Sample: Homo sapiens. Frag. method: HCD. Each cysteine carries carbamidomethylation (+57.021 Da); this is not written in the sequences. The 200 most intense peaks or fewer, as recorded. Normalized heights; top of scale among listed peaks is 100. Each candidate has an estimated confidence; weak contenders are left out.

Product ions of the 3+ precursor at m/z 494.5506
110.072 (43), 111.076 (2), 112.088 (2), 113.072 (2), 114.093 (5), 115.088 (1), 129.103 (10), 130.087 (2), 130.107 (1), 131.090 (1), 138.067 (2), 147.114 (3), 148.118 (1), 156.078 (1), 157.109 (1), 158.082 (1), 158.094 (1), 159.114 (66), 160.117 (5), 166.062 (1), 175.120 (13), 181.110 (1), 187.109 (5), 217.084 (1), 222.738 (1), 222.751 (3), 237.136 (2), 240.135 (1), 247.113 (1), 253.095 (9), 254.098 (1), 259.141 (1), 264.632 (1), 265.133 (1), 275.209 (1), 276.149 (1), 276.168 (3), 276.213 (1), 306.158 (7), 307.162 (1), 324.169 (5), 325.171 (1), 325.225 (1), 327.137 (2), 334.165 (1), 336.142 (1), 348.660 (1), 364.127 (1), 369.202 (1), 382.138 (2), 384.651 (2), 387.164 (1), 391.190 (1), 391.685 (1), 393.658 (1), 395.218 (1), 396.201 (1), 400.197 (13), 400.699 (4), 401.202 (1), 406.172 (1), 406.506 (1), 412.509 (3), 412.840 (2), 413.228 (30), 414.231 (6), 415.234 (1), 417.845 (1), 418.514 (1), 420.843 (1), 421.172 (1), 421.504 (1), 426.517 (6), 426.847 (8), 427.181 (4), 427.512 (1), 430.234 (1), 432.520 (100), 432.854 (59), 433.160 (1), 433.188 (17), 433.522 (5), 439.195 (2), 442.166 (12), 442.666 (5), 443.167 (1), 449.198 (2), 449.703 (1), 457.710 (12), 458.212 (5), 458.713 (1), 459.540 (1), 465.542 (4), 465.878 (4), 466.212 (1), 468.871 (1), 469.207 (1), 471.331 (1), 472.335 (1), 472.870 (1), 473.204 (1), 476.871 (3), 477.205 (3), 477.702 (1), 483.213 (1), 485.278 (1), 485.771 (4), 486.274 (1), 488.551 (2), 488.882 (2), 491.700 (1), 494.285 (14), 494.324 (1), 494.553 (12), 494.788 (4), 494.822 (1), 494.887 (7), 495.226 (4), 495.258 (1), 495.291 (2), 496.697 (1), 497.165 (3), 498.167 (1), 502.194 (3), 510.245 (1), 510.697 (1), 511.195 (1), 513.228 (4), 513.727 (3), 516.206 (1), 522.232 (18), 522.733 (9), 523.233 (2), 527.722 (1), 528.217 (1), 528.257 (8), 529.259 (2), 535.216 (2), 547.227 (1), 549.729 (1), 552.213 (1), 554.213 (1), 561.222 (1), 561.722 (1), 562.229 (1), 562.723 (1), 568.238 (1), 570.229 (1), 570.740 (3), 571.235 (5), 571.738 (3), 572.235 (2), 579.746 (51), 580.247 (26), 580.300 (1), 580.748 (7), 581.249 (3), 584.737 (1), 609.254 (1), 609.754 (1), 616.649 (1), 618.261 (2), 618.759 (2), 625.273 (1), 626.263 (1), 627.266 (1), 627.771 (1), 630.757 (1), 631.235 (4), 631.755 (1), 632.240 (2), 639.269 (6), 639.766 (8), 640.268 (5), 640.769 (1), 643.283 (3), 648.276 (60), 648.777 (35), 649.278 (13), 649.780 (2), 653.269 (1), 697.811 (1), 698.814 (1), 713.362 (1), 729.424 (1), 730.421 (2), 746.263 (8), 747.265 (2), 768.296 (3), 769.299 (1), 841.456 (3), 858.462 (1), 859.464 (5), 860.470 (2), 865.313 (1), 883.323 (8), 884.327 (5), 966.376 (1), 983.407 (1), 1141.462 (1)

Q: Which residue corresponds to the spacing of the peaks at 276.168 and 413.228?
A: The interval measures 137.060 and matches histidine (H), residue mass 137.059.

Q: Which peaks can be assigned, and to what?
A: 175.120 is y1 +R, 276.168 is y2 +T, 413.228 is y3 +H, 528.257 is y4 +D, 264.632 is y4²⁺, 643.283 is y5 +D, 400.197 is y6²⁺ +R, 457.710 is y7²⁺ +D, 522.232 is y8²⁺ +E, 579.746 is y9²⁺ +D, 648.276 is y10²⁺ +H, 432.520 is y10³⁺, 697.811 is y11²⁺ +V, 465.542 is y11³⁺, 187.109 is b2 +SV, 324.169 is b3 +H, 439.195 is b4 +D, 568.238 is b5 +E, 535.216 is b9²⁺, 157.109 is y1-H2O, 158.094 is y1-NH3, 259.141 is y2-NH3, 395.218 is y3-H2O, 396.201 is y3-NH3, 510.245 is y4-H2O, 625.273 is y5-H2O, 626.263 is y5-NH3, 391.190 is y6-H2O²⁺, 391.685 is y6-NH3²⁺, 449.198 is y7-NH3²⁺, 513.228 is y8-H2O²⁺, 1141.462 is y9-NH3, 570.740 is y9-H2O²⁺, 571.235 is y9-NH3²⁺, 639.269 is y10-H2O²⁺, 639.766 is y10-NH3²⁺, 306.158 is b3-H2O, 159.114 is a2, 488.551 is precursor-H2O³⁺, 488.882 is precursor-NH3³⁺, 494.553 is precursor³⁺, 237.136 is VH internal, 253.095 is HD internal, 364.127 is HDE-H2O internal, 382.138 is HDE internal, 387.164 is DRD internal, 497.165 is HDED internal, 502.194 is DRDD internal, 516.206 is DEDR internal, 110.072 is Imm-H, 112.088 is Imm-R-NH3, 111.076 is Imm-H+i, 160.117 is a2+i, 254.098 is HD internal+i, 307.162 is b3-H2O+i, 325.171 is b3+i, 400.699 is y6²⁺+i, 401.202 is y6²⁺+2i, 414.231 is y3+i, 415.234 is y3+2i, 432.854 is y10³⁺+i, 433.188 is y10³⁺+2i, 433.522 is y10³⁺+3i, 449.703 is y7-NH3²⁺+i, 458.212 is y7²⁺+i, 458.713 is y7²⁺+2i, 465.878 is y11³⁺+i, 466.212 is y11³⁺+2i, 494.887 is precursor³⁺+i, 495.226 is precursor³⁺+2i, 498.167 is HDED internal+i, 513.727 is y8-H2O²⁺+i, 522.733 is y8²⁺+i, 523.233 is y8²⁺+2i, 529.259 is y4+i, 571.738 is y9-NH3²⁺+i, 572.235 is y9-NH3²⁺+2i, 580.247 is y9²⁺+i, 580.748 is y9²⁺+2i, 581.249 is y9²⁺+3i, 640.268 is y10-NH3²⁺+i, 640.769 is y10-NH3²⁺+2i, 648.777 is y10²⁺+i, 649.278 is y10²⁺+2i, 649.780 is y10²⁺+3i

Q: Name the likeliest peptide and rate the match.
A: SVHDEDRDDHTR, probability 0.99